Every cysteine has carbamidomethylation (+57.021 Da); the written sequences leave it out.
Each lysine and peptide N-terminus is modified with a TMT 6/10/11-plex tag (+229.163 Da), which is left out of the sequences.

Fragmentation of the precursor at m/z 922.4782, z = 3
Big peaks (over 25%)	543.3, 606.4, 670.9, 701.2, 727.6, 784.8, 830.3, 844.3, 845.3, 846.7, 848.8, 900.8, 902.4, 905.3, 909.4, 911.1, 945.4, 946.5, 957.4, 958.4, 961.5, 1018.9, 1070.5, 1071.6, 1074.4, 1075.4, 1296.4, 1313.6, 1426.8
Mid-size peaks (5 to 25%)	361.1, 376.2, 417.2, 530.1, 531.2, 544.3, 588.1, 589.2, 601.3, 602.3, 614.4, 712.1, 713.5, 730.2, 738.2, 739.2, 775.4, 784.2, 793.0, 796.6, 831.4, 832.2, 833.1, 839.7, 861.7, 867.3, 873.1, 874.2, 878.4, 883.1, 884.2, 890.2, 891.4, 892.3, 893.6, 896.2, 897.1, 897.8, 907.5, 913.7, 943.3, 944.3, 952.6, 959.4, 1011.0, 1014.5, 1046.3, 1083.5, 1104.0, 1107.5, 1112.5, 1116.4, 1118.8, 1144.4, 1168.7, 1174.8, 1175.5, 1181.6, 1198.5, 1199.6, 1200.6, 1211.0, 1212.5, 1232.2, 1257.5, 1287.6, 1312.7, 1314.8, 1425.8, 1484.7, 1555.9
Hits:
1) VVDASEDEHELNQLLNEALLER (near certain, 99%)
Mods: only the fixed ones | Molecular formula: C115[13C]4H194N31[15N]O43 | Calculated mass: 2764.4082 Da | Organism: Homo sapiens | Precursor neutral mass: 2764.413 Da | Order not fixed by the main ion series: V1-D3, A4-E6, L20-R22
Labelled peaks: y3 at 417.2; y4 at 530.1; b3 at 543.3; b3 13C at 544.3; y5 at 601.3; b9(2+) at 606.4; b10(2+) at 670.9; y12(2+) at 713.5; b11(2+) at 727.6; y6 at 730.2; b12-H2O(2+) at 775.4; b12(2+) at 784.8; b6 at 830.3; b6 13C at 831.4; y7 at 844.3; y7 13C at 845.3; y14(2+) at 846.7; b13(2+) at 848.8; b14(2+) at 905.3; y15(2+) at 911.1; b7 at 945.4; b7 13C at 946.5; b15-H2O(2+) at 952.6; y8 at 957.4; y8 13C at 958.4; b15(2+) at 961.5; b16(2+) at 1018.9; y9 at 1070.5; y9 13C at 1071.6; b8 at 1074.4; b8 13C at 1075.4; b19(2+) at 1175.5; y10-NH3 at 1181.6; y10 at 1198.5; y11 at 1312.7

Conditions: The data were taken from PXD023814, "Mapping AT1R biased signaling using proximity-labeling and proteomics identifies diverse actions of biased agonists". Species of origin: Homo sapiens. Conditions of this sample: material: cells (streptavidin-enriched proximity-labeled proteins); genotype: doxycycline-inducible AT1R-APEX overexpression; extract: biotin-streptavidin enrichment; method: TMT multiplexed labeling, Orbitrap. Enzymatic digestion was performed using trypsin. Fragmentation technique: CID. Fragment masses are of low resolution, good to about 0.5 m/z.